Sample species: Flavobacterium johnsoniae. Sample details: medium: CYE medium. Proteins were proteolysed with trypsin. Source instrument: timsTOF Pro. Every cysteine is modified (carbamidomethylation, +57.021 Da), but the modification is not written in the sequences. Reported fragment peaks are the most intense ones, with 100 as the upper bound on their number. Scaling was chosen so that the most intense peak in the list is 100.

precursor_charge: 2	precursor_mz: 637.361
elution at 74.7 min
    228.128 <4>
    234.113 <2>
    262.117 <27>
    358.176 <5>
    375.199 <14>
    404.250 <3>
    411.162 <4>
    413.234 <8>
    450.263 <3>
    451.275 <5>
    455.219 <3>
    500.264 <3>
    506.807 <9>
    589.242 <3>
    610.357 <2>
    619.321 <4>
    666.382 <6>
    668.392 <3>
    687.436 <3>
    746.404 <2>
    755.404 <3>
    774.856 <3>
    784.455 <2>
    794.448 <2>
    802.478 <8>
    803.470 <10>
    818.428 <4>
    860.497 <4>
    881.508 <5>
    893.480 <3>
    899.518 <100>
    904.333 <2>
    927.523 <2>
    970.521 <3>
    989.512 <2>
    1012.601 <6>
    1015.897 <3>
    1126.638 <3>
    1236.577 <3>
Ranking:
1) FNLPN[Deamidated]GLLGISK	0.98
Mods: deamidation on N5
Elemental formula: C59H96N14O17
Bond coverage: 6 of 11
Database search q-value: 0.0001
Species: Flavobacterium johnsoniae
Observed mass: 1272.707 Da
Residues the ladder does not order: G6-L8, G9-K12
Labelled peaks: 404.250 (y4); 687.436 (y7); 802.478 (y8); 899.518 (y9); 450.263 (y9^2+); 1012.601 (y10); 506.807 (y10^2+); 1126.638 (y11); 262.117 (b2); 375.199 (b3); 784.455 (y8-18); 881.508 (y9-18); 358.176 (b3-17)